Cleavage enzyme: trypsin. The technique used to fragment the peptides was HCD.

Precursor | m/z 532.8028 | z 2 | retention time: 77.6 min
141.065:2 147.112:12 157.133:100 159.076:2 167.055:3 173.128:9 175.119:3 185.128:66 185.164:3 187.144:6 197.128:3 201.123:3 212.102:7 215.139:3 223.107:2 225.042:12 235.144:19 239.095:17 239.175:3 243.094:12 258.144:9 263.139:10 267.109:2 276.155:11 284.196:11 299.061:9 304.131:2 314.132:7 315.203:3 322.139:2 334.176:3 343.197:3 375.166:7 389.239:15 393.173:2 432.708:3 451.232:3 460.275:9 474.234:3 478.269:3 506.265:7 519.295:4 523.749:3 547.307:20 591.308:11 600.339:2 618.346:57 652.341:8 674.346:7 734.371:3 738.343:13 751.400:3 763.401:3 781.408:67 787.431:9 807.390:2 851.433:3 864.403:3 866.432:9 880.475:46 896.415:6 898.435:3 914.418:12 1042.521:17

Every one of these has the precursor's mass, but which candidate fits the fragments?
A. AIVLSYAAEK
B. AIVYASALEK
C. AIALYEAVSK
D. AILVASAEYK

Answer: B
Compare the matched b and y ions: 6 for A, 10 for B, 3 for C and 3 for D.

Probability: 99%
Assignments:
y1+	147.112
y2+	276.155
y3+	389.239
y4+	460.275
y5+	547.307
y6+	618.346
y7+	781.408
y8+	880.475
b2+	185.128
b3+	284.196
y2-H2O+	258.144
y6-H2O+	600.339
y7-H2O+	763.401
a2+	157.133
internal AS-H2O	141.065
internal AS	159.076
internal VY-CO	235.144
internal VY	263.139
internal YAS-H2O	304.131
internal YAS	322.139
internal VYA	334.176
internal ASAL	343.197
internal YASA	393.173